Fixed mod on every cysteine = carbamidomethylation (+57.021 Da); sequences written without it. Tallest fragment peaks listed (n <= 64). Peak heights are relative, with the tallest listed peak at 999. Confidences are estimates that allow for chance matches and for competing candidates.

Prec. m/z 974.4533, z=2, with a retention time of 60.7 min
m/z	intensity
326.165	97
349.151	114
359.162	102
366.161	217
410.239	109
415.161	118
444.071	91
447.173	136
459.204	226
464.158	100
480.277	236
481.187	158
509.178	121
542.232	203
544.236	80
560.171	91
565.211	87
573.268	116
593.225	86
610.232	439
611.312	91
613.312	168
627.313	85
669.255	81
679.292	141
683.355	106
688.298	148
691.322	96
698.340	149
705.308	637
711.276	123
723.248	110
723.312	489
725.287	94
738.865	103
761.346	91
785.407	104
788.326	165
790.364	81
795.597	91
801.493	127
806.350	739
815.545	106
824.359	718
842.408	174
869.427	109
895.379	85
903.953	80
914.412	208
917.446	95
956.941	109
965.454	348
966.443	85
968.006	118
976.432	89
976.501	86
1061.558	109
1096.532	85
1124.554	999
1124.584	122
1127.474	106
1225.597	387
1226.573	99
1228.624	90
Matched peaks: [(366.16, "b3"), (459.20, "TDEL internal"), (480.28, "y4"), (481.19, "b4"), (610.23, "b5"), (613.31, "y11²⁺"), (627.31, "y5"), (698.34, "y6"), (705.31, "b6-H2O"), (723.31, "b6"), (806.35, "b7-H2O"), (824.36, "b7"), (842.41, "y15²⁺"), (914.41, "y8"), (965.45, "p-H2O²⁺"), (1124.55, "y10"), (1225.60, "y11")]
Peptide call: TYTDELTPIESAM[Oxidation]SVFK (confidence 0.99)
Modifications: oxidation on M13 | Share of listed intensity explained: 56% | Bond coverage: 10 of 16 | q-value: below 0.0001 | Measured neutral mass: 1946.892 Da

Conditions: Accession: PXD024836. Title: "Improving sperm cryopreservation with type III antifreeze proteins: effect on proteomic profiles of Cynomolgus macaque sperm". The digest was prepared with trypsin. Measurements were performed with timsTOF Pro as the instrument.